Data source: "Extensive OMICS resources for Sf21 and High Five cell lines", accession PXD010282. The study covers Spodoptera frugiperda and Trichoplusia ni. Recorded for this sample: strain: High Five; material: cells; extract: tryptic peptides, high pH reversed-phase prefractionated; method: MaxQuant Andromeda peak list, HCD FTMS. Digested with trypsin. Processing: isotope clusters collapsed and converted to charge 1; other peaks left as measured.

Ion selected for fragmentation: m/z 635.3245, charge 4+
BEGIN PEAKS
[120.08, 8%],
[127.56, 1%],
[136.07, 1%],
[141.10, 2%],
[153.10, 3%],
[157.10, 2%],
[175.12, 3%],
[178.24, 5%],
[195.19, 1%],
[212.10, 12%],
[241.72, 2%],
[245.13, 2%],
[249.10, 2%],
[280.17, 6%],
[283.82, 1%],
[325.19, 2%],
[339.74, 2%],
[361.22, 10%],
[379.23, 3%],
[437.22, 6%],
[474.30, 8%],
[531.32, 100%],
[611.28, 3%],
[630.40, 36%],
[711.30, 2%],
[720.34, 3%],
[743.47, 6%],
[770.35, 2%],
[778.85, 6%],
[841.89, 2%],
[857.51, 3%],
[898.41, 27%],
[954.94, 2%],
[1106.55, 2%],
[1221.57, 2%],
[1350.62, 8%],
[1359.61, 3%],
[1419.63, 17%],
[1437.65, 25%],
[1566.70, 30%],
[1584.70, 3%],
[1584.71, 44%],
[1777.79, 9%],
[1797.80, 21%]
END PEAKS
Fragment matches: y1 +R at 175.12 | y3 +VS at 361.22 | y4 +L at 474.30 | y5 +G at 531.32 | y6 +V at 630.40 | y7 +L at 743.47 | y8 +N at 857.51 | b4 at 437.22 | b10 at 1106.55 | b11 +N[+0.9840] at 1221.57 | b11++ at 611.28 | b12 +E at 1350.62 | b13 +S at 1437.65 | b14 +F at 1584.71 | b16++ +PN at 898.41 | b17++ +L at 954.94 | y2-NH3 at 245.13 | b13-H2O at 1419.63 | b14-H2O at 1566.70 | b16-H2O at 1777.79 | int(VG) at 157.10 | int(PN) at 212.10 | int(PNL) at 325.19 | imm(F) at 120.08
Plausible peptides:
1) EVAHPLRDGMN[+0.9840]ESFPNLVGLVSR (prob. 98%)
Mods: deamidation on N11
Formula: C110H176N32O35S
Calculated mass: 2537.2697 Da
Precursor error: -0.3 ppm
Intensity explained: 84%
Protein match: Failed axon connections (LOC113495770, A0A7E5VQC0)
Protein positions: 277-299
Order taken from the database: E1-H4, P5-M10, V21-S22